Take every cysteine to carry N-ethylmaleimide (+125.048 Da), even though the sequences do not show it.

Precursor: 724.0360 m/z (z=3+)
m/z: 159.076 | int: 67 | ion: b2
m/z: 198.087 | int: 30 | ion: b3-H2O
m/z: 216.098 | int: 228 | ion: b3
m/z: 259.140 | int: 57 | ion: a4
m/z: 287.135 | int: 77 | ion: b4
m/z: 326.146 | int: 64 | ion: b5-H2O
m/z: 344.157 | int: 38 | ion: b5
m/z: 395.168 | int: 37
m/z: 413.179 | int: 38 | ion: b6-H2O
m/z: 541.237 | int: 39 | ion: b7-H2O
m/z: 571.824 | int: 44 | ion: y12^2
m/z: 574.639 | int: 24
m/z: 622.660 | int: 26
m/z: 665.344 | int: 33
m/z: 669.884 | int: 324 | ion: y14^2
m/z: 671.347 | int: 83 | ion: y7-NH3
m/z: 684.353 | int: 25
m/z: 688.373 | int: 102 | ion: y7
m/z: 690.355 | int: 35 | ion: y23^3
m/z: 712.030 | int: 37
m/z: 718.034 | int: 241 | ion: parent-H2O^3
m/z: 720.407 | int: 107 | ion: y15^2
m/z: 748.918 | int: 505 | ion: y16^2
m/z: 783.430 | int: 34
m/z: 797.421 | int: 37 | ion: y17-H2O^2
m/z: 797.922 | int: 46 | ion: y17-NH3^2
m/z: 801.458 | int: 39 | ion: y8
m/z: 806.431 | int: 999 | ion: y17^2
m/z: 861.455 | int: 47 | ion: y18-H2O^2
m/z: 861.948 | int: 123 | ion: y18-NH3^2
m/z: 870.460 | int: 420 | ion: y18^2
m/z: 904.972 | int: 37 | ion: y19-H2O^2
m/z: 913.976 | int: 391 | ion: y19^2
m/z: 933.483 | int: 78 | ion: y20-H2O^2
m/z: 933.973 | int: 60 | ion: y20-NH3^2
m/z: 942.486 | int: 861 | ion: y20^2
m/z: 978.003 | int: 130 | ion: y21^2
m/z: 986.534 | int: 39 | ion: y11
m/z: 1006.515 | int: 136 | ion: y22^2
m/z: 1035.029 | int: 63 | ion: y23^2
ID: TGGAGSQN(+0.98)GTPVRGGALGASQLGR
Confidence in the match: 0.99
Modifications: deamidation on N8 | Molecular formula: C87H148N32O33 | Precursor error: -1.1 ppm | Explained intensity: 96% | Cleavages seen: 14 of 23 | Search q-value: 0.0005 | Neutral mass: 2169.086 Da | Stretches of unproven order: P11-V12, G14-A16, G18-R24

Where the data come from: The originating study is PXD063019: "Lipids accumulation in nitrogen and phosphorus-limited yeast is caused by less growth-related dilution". The study's record names Yarrowia lipolytica and Rhodotorula toruloides. The sample: strain: IFO0880; material: cells; method: label-free data-dependent acquisition, Orbitrap Fusion Lumos. The proteins were cleaved with trypsin. Method used for fragmentation: HCD.